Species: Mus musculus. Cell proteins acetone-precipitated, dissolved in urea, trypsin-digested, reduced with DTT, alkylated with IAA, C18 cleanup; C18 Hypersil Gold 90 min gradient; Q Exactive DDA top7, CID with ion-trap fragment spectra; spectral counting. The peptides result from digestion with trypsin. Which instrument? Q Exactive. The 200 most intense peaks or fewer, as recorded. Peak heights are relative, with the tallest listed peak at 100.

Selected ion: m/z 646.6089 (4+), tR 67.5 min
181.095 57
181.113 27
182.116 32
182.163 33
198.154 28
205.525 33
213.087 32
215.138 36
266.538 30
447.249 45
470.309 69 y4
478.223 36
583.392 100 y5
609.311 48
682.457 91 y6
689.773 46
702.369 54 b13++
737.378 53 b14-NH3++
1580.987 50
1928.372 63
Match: KVNLGVGAYRTDESQPWVLPVVR, possible, 60%
Measured neutral mass: 2582.406 Da